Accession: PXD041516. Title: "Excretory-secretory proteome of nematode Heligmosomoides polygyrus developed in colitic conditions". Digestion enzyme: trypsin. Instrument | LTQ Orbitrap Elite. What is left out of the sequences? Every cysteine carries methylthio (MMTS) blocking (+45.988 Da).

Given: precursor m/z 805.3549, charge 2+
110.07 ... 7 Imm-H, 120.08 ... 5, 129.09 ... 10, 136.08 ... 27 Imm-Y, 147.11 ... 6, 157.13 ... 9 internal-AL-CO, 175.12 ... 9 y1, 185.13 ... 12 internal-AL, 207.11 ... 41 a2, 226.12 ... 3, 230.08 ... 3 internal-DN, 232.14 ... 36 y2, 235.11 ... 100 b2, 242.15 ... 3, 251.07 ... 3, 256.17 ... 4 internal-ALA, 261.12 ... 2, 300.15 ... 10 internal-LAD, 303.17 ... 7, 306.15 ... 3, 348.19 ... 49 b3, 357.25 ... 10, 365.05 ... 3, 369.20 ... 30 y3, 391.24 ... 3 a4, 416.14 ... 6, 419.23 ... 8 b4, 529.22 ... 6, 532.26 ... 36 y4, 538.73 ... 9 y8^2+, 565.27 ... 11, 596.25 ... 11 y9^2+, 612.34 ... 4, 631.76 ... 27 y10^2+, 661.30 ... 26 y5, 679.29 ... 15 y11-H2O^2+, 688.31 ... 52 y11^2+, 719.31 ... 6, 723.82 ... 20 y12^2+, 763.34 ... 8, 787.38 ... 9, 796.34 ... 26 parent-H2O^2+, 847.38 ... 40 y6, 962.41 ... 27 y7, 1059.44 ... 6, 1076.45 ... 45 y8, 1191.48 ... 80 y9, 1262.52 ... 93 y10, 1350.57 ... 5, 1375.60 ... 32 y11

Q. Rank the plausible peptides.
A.
  YALADNDWEYHGR | confident, 99%